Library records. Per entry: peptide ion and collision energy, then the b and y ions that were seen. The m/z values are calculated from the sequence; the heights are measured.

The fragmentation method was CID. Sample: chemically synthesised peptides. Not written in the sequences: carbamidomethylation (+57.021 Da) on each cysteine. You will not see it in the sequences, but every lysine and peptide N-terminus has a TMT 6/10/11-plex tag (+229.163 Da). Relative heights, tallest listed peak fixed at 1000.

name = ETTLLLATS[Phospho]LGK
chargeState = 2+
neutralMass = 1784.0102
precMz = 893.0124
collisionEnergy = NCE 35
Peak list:
1426.812 = 50 [y11+]
1409.749 = 130 [b11+]
1325.764 = 50 [y10+]
1239.644 = 40 [b9+]
1224.717 = 30 [y9+]
1111.633 = 140 [y8+]
1072.645 = 190 [b8+]
998.548 = 210 [y7+]
971.597 = 640 [b7+]
900.560 = 580 [b6+]
885.464 = 30 [y6+]
814.427 = 190 [y5+]
787.476 = 1000 [b5+]
713.380 = 100 [y4+]
674.392 = 360 [b4+]
663.386 = 40 [y10++]
612.862 = 40 [y9++]
561.308 = 120 [b3+]
556.320 = 20 [y8++]
546.381 = 420 [y3+]
499.778 = 50 [y7++]
460.260 = 70 [b2+]
443.236 = 10 [y6++]
433.297 = 240 [y2+]
376.276 = 290 [y1+]
359.213 = 70 [b1+]

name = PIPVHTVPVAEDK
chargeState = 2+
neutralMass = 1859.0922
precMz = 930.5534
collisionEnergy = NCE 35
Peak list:
1533.884 = 10 [y12+]
1484.831 = 350 [b12+]
1420.800 = 730 [y11+]
1369.804 = 100 [b11+]
1323.747 = 20 [y10+]
1240.761 = 50 [b10+]
1224.679 = 260 [y9+]
1169.724 = 60 [b9+]
1087.620 = 260 [y8+]
1070.656 = 30 [b8+]
986.572 = 220 [y7+]
973.603 = 320 [b7+]
887.504 = 1000 [y6+]
874.535 = 190 [b6+]
790.451 = 30 [y5+]
773.487 = 250 [b5+]
742.919 = 20 [b12++]
710.904 = 30 [y11++]
691.382 = 110 [y4+]
636.428 = 250 [b4+]
620.345 = 80 [y3+]
612.843 = 10 [y9++]
585.366 = 30 [b9++]
537.360 = 40 [b3+]
535.832 = 10 [b8++]
491.303 = 120 [y2+]
440.307 = 600 [b2+]
376.276 = 570 [y1+]
327.223 = 20 [b1+]

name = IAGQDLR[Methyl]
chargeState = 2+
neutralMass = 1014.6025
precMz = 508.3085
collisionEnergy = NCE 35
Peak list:
827.482 = 140 [b6+]
714.398 = 1000 [b5+]
673.363 = 190 [y6+]
602.326 = 60 [y5+]
599.371 = 40 [b4+]
545.304 = 10 [y4+]
471.313 = 50 [b3+]
414.291 = 80 [b2+]
343.254 = 120 [b1+]
302.219 = 720 [y2+]
189.135 = 100 [y1+]

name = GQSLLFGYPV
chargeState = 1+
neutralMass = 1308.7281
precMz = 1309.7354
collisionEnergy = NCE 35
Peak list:
1192.656 = 20 [b9+]
1095.604 = 1000 [b8+]
932.540 = 300 [b7+]
875.519 = 210 [b6+]
728.450 = 200 [b5+]
615.366 = 110 [b4+]
502.282 = 30 [b3+]
415.250 = 10 [b2+]

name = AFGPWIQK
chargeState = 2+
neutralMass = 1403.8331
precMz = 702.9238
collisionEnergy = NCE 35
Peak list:
1104.640 = 160 [y7+]
1029.572 = 170 [b7+]
957.572 = 390 [y6+]
901.513 = 1000 [b6+]
900.550 = 400 [y5+]
803.498 = 90 [y4+]
788.429 = 200 [b5+]
617.418 = 290 [y3+]
602.350 = 60 [b4+]
552.824 = 10 [y7++]
505.297 = 940 [b3+]
504.334 = 630 [y2+]
479.290 = 20 [y6++]
450.779 = 70 [y5++]
448.276 = 480 [b2+]
402.252 = 10 [y4++]
376.276 = 560 [y1+]
301.207 = 610 [b1+]